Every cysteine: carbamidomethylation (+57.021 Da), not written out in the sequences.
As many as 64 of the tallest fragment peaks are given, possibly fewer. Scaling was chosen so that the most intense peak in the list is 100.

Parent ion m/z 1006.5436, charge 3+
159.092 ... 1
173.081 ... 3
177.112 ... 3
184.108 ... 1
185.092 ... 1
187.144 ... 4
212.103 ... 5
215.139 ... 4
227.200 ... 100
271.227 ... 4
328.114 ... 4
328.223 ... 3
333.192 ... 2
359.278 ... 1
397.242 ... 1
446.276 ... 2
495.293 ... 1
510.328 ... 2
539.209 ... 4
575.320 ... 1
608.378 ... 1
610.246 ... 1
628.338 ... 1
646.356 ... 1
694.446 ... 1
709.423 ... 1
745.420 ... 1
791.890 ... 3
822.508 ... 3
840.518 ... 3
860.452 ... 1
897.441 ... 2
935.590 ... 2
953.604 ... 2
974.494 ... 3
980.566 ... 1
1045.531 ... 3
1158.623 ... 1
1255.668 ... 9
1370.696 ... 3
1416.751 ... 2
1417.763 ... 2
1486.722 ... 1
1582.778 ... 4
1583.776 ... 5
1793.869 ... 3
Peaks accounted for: 333.192 -> y2 +WK | 446.276 -> y3 +L | 575.320 -> y4 +E | 646.356 -> y5 +A | 745.420 -> y6 +V | 860.452 -> y7 +D | 974.494 -> y8 +N | 1045.531 -> y9 +A | 1158.623 -> y10 +L | 1255.668 -> y11 +P | 628.338 -> y11 2+ | 1370.696 -> y12 +D | 1582.778 -> y14 +PD | 791.890 -> y14 2+ | 1793.869 -> y16 +PN | 897.441 -> y16 2+ | 215.139 -> b2 +TI | 328.223 -> b3 +L | 840.518 -> b8 | 953.604 -> b9 +L | 510.328 -> b5-H2O | 822.508 -> b8-H2O | 935.590 -> b9-H2O | 187.144 -> a2 | 328.114 -> internal PDD | 539.209 -> internal PNPDD | 159.092 -> W immonium | 1583.776 -> y14 isotope
Call: TILLSIQALLSAPNPDDPLANDVAELWK
Assignment confidence: 0.99
Elemental formula: C137H221N33O43; Calculated monoisotopic mass: 3016.6121 Da; Intensity explained: 37%; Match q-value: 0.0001; Source protein: Ubiquitin-conjugating enzyme E2 N (ben, P35128); Protein positions: 103-130; Taxon: Drosophila melanogaster

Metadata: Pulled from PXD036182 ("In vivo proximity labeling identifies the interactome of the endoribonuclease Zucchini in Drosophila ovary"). The sample derives from Drosophila melanogaster. Cleavage enzyme: trypsin. Instrument: Orbitrap Eclipse (fragmentation by HCD).